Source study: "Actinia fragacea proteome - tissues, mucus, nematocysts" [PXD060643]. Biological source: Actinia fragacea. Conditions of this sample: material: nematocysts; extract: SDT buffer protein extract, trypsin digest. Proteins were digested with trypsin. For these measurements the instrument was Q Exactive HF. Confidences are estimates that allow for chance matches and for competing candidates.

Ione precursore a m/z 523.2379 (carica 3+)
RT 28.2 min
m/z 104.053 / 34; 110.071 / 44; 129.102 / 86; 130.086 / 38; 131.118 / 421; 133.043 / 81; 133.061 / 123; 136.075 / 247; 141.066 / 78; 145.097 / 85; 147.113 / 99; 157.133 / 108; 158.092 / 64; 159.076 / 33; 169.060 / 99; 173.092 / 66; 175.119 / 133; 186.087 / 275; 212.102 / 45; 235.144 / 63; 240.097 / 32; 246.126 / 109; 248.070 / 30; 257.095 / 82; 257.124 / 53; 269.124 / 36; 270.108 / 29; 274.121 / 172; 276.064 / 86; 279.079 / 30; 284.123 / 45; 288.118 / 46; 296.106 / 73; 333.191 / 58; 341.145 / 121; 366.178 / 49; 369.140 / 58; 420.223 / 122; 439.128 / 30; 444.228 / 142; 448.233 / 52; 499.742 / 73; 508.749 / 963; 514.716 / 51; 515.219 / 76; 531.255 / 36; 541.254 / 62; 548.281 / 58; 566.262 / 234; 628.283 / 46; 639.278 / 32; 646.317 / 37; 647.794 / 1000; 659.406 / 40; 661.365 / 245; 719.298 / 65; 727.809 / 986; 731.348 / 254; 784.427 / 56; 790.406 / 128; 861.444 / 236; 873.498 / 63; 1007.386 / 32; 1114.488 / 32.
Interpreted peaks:
133.04 → Imm-C(cam)
136.08 → Imm-Y
158.09 → y1-NH3
175.12 → y1
246.13 → a2
274.12 → b2
284.12 → int. PGE
366.18 → y6++
439.13 → int. C[+57.0215]YD
444.23 → y7++
448.23 → y3
499.74 → y8-H2O++
508.75 → y8++
566.26 → y9++
639.28 → y10-NH3++
647.79 → y10++
719.30 → y11-NH3++
727.81 → y11++
731.35 → y6
1114.49 → y9-NH3
Potential peptides:
  LC[+57.0215]YDERPGEC[+57.0215]IR	high
PTMs: carbamidomethylation on C2 and carbamidomethylation on C10
Matched intensity: 56%
Cleavages seen: 8 of 11
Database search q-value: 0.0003
Another precursor seems to contribute: ANAELQSWK [z=2] - y1 147.11, b2 186.09, b3 257.12, y2 333.19, y3 420.22, y4 548.28, y5 661.37, y6 790.41, y7 861.44